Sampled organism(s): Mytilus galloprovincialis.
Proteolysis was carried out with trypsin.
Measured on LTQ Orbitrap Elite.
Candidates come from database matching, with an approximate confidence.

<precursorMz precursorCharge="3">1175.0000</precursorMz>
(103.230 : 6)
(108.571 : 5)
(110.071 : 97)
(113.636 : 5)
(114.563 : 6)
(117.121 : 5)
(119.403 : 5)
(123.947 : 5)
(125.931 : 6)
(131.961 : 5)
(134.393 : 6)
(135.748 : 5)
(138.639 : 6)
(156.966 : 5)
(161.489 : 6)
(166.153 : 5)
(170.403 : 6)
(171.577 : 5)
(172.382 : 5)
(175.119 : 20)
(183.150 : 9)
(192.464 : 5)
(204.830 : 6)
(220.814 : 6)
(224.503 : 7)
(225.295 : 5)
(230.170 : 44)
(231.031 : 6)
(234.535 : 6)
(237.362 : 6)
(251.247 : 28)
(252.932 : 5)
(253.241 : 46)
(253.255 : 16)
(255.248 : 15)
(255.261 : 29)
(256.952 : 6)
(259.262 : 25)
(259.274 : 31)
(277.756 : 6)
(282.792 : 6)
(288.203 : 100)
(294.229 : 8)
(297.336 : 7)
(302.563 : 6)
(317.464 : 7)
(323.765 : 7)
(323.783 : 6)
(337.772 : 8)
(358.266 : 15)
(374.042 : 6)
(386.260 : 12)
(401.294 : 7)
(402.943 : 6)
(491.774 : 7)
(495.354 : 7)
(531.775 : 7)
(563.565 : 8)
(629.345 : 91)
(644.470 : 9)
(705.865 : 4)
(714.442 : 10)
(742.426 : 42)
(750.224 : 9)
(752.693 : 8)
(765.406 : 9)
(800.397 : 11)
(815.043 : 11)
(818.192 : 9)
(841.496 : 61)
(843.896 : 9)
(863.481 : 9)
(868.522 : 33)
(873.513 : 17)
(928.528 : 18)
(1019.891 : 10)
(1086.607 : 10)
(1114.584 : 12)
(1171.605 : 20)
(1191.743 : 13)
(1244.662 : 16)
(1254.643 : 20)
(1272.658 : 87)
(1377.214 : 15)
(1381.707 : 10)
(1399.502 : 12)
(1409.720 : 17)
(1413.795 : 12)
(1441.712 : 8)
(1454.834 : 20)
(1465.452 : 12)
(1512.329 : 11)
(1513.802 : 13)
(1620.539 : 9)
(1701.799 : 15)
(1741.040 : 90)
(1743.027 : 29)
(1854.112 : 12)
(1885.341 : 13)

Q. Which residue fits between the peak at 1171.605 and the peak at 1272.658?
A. The difference is 101.053, which corresponds to threonine (T), residue mass 101.048.

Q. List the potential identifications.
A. (tmt)-GVQDIVSGEGTHFLIPWVQK(tmt)PIIFDIR
Certainty: 0.99

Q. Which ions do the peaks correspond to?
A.
ion	m/z
y1	175.12
y2	288.20
y7	873.51
y12	1741.04
y13	1854.11
b2	386.26
b4	629.35
b5	742.43
b6	841.50
b7	928.53
b9	1114.58
b10	1171.61
b11	1272.66
b12	1409.72
b11-18	1254.64
a2	358.27
a11	1244.66
int. PWVQK(tmt)	868.52
immonium H	110.07
intact tag	230.17

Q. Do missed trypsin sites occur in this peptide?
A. No.

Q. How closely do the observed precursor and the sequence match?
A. A theoretical m/z of 1175.0008 puts the error at -0.6 ppm.